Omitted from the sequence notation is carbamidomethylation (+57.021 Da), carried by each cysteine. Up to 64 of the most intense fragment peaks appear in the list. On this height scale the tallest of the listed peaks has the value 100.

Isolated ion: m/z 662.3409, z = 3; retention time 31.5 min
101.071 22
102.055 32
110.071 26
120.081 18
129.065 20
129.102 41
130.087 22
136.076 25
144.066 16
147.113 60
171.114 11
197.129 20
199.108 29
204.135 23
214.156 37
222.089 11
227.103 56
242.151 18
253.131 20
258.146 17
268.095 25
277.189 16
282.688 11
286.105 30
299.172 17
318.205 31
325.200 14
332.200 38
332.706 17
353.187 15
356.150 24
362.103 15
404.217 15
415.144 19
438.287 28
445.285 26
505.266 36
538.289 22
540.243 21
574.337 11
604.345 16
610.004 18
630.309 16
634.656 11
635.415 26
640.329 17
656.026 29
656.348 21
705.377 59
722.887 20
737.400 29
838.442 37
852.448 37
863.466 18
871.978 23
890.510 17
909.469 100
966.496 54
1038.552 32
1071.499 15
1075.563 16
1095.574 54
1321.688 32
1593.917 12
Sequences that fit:
1. APRLPQPEEGATYEGIQK isolated at M+1, probability 0.90
Modifications: none
Theoretical neutral mass: 1983.0062 Da
Explained intensity: 39%
Stretches of unproven order: A1-R3, P5-Q6, P7-E9, Y13-E14, G15-Q17
Annotation:
101.071 22 imm(Q)
102.055 32 imm(E)
110.071 26 ?
120.081 18 ?
129.065 20 ?
129.102 41 y1-H2O
130.087 22 y1-NH3
136.076 25 imm(Y)
144.066 16 ?
147.113 60 y1
171.114 11 ?
197.129 20 ?
199.108 29 ?
204.135 23 ?
214.156 37 ?
222.089 11 ?
227.103 56 ?
242.151 18 ?
253.131 20 ?
258.146 17 y2-NH3
268.095 25 ?
277.189 16 ?
282.688 11 ?
286.105 30 ?
299.172 17 internal GIQ
318.205 31 ?
325.200 14 b3
332.200 38 b6^2
332.706 17 ?
353.187 15 ?
356.150 24 internal PEE
362.103 15 ?
404.217 15 ?
415.144 19 ?
438.287 28 b4
445.285 26 y4
505.266 36 ?
538.289 22 b10^2
540.243 21 ?
574.337 11 ?
604.345 16 ?
610.004 18 ?
630.309 16 ?
634.656 11 ?
635.415 26 ?
640.329 17 ?
656.026 29 ?
656.348 21 parent-NH3^3
705.377 59 ?
722.887 20 ?
737.400 29 y6
838.442 37 y7
852.448 37 ?
863.466 18 ?
871.978 23 ?
890.510 17 ?
909.469 100 y8
966.496 54 y9
1038.552 32 ?
1071.499 15 ?
1075.563 16 b10
1095.574 54 ?
1321.688 32 ?
1593.917 12 ?

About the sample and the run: Taxon: Homo sapiens. The peptides come from proteins digested with trypsin. For these spectra the fragmentation method was HCD.